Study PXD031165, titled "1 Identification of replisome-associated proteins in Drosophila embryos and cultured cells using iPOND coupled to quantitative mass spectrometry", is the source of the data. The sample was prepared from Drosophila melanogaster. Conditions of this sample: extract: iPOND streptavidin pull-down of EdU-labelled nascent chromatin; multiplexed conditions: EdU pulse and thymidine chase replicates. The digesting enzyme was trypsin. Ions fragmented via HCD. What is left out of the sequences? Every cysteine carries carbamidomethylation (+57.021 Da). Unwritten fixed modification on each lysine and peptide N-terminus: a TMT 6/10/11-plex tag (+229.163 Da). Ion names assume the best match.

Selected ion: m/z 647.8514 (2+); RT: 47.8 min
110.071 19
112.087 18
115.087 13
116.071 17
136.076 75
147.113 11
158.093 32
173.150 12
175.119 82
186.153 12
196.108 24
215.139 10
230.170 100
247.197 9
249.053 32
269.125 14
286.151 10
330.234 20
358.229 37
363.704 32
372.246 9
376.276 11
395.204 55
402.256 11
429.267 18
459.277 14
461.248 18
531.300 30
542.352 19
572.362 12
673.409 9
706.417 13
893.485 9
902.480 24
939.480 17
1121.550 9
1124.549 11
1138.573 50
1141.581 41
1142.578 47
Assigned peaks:
175.119	y1 +R
461.248	y4 +GTQ
358.229	b1 +Q
429.267	b2 +A
542.352	b3 +L
158.093	y1-NH3
286.151	y2-NH3
330.234	a1
112.087	imm R-NH3
136.076	imm Y
230.170	whole tag
ID: QALYEGTQR (98%)
Elemental formula: C53[13C]4H92N15[15N]O18 | Error: +0.2 ppm | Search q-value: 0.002 | Protein: Cytochrome c oxidase assembly protein COX20, mitochondrial (l(3)87Df, Q9VG00) | Position in protein: 93-101 | Organism: Drosophila melanogaster | Order taken from the database: Y4-E5, G6-Q8